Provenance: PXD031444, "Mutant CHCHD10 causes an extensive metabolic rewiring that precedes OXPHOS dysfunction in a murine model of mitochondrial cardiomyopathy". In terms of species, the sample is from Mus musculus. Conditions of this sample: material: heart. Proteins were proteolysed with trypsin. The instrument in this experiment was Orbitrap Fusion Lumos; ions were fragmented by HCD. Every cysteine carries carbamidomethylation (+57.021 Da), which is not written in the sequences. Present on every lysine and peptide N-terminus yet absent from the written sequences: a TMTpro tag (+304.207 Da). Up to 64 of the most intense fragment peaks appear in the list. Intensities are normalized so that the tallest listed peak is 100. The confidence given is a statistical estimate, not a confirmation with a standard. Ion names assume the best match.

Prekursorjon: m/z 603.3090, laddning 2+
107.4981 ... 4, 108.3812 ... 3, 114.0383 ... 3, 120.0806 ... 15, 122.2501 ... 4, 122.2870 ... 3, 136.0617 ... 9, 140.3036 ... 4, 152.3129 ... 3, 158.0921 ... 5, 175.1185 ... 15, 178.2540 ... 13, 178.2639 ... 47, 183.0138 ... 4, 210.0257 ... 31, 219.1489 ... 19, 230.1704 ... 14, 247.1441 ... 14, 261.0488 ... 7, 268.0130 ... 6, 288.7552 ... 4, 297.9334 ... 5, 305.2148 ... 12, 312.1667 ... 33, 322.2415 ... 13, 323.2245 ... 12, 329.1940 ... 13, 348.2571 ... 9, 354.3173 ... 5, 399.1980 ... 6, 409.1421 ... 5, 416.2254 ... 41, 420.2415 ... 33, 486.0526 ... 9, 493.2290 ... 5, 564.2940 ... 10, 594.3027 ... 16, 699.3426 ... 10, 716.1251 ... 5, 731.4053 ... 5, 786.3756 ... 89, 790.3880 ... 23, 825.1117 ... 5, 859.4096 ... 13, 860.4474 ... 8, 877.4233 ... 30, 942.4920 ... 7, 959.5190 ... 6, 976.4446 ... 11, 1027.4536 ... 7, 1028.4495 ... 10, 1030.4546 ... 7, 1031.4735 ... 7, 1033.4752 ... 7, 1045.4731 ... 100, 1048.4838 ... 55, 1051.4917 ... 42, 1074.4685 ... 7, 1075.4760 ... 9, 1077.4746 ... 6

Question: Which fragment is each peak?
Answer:
175.1185  y1
329.1940  y3
416.2254  y4
699.3426  y7
786.3756  y8
420.2415  b1
564.2940  b3
790.3880  b5
877.4233  b6
158.0921  y1-NH3
312.1667  y3-NH3
399.1980  y4-NH3
859.4096  b6-H2O
594.3027  precursor-H2O^2
305.2148  whole tag

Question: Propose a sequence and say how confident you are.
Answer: DSGPESPGR
Confidence in the match: very strong

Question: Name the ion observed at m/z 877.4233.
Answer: The ion b6 gives the peak at m/z 877.4233; it corresponds to the first 6 residues (DSGPES), charge 1+.

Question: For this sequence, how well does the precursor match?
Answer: The theoretical m/z is 603.3077, which gives an error of +2.1 ppm.